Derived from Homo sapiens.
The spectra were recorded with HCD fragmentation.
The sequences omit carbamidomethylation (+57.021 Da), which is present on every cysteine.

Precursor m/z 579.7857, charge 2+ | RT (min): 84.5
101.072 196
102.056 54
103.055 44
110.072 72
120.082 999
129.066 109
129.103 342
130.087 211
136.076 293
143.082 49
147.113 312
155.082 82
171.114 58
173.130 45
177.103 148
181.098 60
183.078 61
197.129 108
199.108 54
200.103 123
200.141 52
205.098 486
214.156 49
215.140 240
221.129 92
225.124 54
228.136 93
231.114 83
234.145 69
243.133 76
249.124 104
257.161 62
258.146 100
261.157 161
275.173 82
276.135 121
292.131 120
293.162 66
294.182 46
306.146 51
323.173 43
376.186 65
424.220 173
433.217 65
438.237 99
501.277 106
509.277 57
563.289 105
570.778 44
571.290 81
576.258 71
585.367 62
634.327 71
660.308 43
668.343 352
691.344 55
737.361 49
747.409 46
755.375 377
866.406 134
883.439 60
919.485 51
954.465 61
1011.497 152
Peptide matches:
* FGAQSPFGGYK, almost certain
Elemental formula: C55H75N13O15; Mass error: +5.4 ppm; Organism: Homo sapiens; Precursor neutral mass: 1157.557 Da; Residues the ladder does not order: G8-Y10
Identified fragments: 101.072 -> imm Q, 120.082 -> imm F, 129.066 -> int(GA), 129.103 -> y1-18, 130.087 -> y1-17, 136.076 -> imm Y, 147.113 -> y1, 177.103 -> a2, 200.103 -> int(AQ), 205.098 -> b2, 276.135 -> b3, 424.220 -> y4, 433.217 -> y8-18^2, 570.778 -> parent-18^2, 571.290 -> y5, 668.343 -> y6, 737.361 -> y7-18, 755.375 -> y7, 866.406 -> y8-17, 883.439 -> y8, 954.465 -> y9, 1011.497 -> y10